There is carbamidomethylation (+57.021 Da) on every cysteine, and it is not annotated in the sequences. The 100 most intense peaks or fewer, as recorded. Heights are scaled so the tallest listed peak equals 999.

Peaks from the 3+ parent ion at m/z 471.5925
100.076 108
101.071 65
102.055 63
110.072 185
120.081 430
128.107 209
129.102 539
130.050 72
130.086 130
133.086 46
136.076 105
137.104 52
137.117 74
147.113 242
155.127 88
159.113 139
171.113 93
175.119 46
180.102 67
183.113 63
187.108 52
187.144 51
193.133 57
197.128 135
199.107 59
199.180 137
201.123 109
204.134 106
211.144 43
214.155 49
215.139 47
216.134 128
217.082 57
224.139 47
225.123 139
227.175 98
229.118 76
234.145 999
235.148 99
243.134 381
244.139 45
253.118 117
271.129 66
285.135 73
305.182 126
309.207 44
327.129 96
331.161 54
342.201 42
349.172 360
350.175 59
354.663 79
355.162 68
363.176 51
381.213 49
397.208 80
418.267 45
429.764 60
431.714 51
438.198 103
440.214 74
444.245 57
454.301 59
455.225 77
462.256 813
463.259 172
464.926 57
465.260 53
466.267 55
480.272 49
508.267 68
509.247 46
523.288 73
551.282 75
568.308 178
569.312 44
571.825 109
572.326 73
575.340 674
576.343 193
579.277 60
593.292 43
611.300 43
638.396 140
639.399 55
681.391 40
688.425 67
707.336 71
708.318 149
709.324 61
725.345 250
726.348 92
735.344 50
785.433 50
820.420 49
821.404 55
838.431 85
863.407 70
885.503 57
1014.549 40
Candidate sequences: {"[+42.0106]-DIKPDNLLLDSK": "confident, 99%"}
Molecular formula: C62H105N15O22 | Mass error: -0.1 ppm | Backbone bonds with an ion: 9 of 11 | Source protein: Serine/threonine-protein kinase 38 (STK38, Q15208) | Measured neutral mass: 1411.756 Da | Order taken from the database: D1-I2, P4-D5
Annotation: 234.15 y2, 462.26 y4, 575.34 y5, 129.10 y1-H2O, 243.13 a2, 349.17 y3, 725.35 b6, 147.11 y1, 576.34 y5 iso1, 463.26 y4 iso1, 708.32 b6-NH3, 199.18 int(LL-CO), 130.09 y1-NH3, 216.13 y2-H2O, 253.12 b2-H2O, 571.83 y10^2+, 201.12 int(LD-CO), 235.15 y2 iso1, 227.18 int(LL), 327.13 int(PDN), 726.35 b6 iso1, 838.43 b7, 354.66 b6-NH3^2+, 455.23 int(KPDN), 229.12 int(LD), 440.21 int(PDNL), 572.33 y10^2+ iso1, 130.05 a1, 707.34 b6-H2O, 355.16 b6-NH3^2+ iso1, 688.43 y6, 271.13 b2, 709.32 b6-NH3 iso1, 454.30 int(NLLL), 350.18 y3 iso1, 444.25 y4-H2O, 821.40 b7-NH3, 331.16 y3-H2O, 363.18 b6^2+, 785.43 y7-NH3, 820.42 b7-H2O, 381.21 b3-H2O, 244.14 a2 iso1, 593.29 b5-H2O, 611.30 b5, 342.20 int(LLD), 1014.55 y9

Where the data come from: The sample was sourced from Homo sapiens. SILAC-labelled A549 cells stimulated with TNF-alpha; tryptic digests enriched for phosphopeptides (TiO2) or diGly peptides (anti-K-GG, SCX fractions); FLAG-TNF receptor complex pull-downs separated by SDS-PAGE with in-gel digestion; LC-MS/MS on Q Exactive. Sample conditions: strain: A549; material: cells; treatment: TNF-alpha; extract: FLAG-TNF receptor complex pull-down, in-gel digestion; method: SILAC labelling; fraction: 6. The digestion used trypsin. Fragmentation technique: HCD.